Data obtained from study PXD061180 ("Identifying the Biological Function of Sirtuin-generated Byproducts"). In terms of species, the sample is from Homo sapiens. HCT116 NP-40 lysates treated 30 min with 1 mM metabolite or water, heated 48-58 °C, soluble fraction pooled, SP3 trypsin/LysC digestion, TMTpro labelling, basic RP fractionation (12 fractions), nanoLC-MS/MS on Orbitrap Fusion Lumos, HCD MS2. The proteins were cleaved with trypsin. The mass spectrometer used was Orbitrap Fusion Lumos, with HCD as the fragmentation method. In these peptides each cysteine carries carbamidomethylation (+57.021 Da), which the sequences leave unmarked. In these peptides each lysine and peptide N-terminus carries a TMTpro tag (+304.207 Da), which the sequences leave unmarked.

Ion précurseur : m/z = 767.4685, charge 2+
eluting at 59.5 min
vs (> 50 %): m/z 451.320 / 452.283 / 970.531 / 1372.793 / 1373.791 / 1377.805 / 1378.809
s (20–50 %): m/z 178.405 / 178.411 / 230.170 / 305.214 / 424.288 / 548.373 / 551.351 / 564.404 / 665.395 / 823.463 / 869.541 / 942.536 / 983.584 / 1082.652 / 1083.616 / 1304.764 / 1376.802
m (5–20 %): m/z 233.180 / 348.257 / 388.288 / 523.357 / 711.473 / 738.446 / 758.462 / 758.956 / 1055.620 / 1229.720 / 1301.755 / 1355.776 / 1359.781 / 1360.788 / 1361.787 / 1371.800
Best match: FVNTGFIK (confidence 99%)
Modifications: only the fixed ones
Calculated monoisotopic mass: 1532.9212 Da
Cleavages seen: 6 of 7
Taxon: Homo sapiens
Neutral mass: 1532.922 Da
Peptide ends: one end was not made by the enzyme
Residues the ladder does not order: T4-G5
Marked peaks: 451.320 [y1], 452.283 [b1], 970.531 [b6], 1083.616 [b7], 983.584 [y6], 551.351 [b2], 1082.652 [y7], 665.395 [b3], 564.404 [y2], 305.214 [cleaved tag], 424.288 [a1], 869.541 [y5], 823.463 [b5], 942.536 [a6], 711.473 [y3], 758.956 [precursor-NH3²⁺], 758.462 [precursor-H2O²⁺], 523.357 [a2], 1055.620 [a7]